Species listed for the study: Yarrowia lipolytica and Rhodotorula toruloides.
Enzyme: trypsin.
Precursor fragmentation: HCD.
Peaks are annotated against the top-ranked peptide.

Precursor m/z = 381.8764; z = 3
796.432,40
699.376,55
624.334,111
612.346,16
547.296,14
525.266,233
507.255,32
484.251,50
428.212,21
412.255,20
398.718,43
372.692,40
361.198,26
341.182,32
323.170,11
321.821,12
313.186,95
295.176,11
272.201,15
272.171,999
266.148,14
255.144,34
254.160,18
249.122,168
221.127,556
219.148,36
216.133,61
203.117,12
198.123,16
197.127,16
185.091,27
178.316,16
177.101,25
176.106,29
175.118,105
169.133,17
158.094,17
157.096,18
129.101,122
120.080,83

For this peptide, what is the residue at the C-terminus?
Arginine, i.e. R.

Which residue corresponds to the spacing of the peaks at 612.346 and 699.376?
The residue matching the gap of 87.030 is serine (S), residue mass 87.032.

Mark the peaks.
272.171 = y2 | 221.127 = a2 | 525.266 = internal PSKPD | 249.122 = b2 | 175.118 = y1 | 313.186 = internal PSK | 120.080 = imm(F) | 216.133 = internal SK | 699.376 = y6 | 484.251 = y4 | 398.718 = y7^2 | 796.432 = y7 | 255.144 = y2-NH3 | 341.182 = internal KPD | 185.091 = internal PS | 428.212 = b8-NH3^2 | 412.255 = internal VPSK | 254.160 = y2-H2O | 157.096 = internal PS-CO | 169.133 = internal VP-CO | 158.094 = y1-NH3 | 612.346 = y5 | 198.123 = internal SK-H2O | 197.127 = internal VP | 266.148 = y7^3 | 295.176 = internal PSK-H2O

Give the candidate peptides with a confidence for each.
TFVPSKPDPR
Est. probability: 99%